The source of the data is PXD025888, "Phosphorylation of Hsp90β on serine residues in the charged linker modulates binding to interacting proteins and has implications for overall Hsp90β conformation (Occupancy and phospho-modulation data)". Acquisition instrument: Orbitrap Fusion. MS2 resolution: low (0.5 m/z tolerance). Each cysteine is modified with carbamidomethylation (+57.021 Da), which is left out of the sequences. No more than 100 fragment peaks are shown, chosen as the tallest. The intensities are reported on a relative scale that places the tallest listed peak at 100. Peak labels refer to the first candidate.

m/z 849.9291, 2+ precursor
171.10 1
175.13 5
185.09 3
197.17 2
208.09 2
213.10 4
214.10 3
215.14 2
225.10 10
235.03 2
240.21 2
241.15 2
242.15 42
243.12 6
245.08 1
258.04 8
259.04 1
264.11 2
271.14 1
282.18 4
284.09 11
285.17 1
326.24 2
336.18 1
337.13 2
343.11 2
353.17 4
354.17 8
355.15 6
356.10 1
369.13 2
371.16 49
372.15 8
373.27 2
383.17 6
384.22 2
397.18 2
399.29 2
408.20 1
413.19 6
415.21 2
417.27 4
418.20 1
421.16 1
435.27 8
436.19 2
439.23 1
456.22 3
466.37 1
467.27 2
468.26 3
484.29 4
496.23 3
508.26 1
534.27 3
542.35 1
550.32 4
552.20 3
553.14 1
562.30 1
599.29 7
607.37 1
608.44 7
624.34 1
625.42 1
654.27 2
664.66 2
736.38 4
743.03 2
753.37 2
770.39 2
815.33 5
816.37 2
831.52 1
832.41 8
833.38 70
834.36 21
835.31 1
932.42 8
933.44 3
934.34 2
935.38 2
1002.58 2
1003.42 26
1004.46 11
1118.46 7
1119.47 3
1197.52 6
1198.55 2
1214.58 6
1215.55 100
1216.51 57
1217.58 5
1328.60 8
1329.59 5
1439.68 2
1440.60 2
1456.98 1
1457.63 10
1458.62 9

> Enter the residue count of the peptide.
The peptide has 15 residues.

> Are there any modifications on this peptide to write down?
Yes, it has a heavy SILAC label on R15.

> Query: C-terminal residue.
The residue is arginine (R).

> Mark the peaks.
ion	m/z
y1 +R(+10.01)	185.09
y2 +P	282.18
y3 +M	413.19
y5 +GE	599.29
y6 +H	736.38
y7 +P	833.38
y7++	417.27
y8 +V	932.42
y9 +A	1003.42
y10 +D	1118.46
y11 +P	1215.55
y11++	608.44
y12 +L	1328.60
y13 +E	1457.63
b2 +LQ	242.15
b3 +E	371.16
b4 +L	484.29
y7-H2O	815.33
y11-H2O	1197.52
b2-NH3	225.10
b3-H2O	353.17
b3-NH3	354.17
a3	343.11
a4	456.22
b3 13C	372.15
y7 13C	834.36
y8 13C	933.44
y9 13C	1004.46
y10 13C	1119.47
y11 13C	1216.51
y12 13C	1329.59
y13 13C	1458.62

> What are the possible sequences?
LQELPDAVPHGEMPR(+10.01) (99%)

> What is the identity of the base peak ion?
m/z 1215.55 represents y11, namely the last 11 residues (PDAVPHGEMPR), charge 1+.

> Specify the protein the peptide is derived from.
DNA replication licensing factor MCM5 (MCM5, P33992), residues 229 to 243.

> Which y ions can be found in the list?
y1, y2, y3, y5, y6, y7, y8, y9, y10, y11, y12 and y13.